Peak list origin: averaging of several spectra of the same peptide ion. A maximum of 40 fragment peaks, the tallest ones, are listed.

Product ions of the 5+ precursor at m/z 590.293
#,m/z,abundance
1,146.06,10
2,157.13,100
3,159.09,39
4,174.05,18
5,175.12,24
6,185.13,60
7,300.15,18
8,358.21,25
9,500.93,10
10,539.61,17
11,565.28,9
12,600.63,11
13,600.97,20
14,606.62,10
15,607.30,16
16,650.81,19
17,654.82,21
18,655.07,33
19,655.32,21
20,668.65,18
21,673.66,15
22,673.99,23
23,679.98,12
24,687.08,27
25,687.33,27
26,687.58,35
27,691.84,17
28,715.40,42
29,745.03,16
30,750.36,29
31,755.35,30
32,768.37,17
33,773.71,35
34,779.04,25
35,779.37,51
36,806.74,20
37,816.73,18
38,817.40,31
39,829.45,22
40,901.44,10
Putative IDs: {"ALEWLADIWW[Oxidation]DDK[Oxidation]K[Oxidation]HYNPSLKDR": "less likely", "ALEW[Oxidation]LADIWWDDK[Oxidation]K[Oxidation]HYNPSLKDR": "less likely", "ALEWLADIW[Oxidation]WDDK[Oxidation]K[Oxidation]HYNPSLKDR": "less likely"}
Interpreted peaks, taking the likeliest candidate: 157.13 a2; 159.09 imm(W); 175.12 y1; 185.13 b2; 300.15 internal-LAD; 358.21 y6++; 565.28 y9++; 715.40 y6; 755.35 y17+++; 779.04 y18+++; 779.37 y18+++ isotope; 816.73 y19+++; 829.45 y7

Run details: Precursors were fragmented using HCD.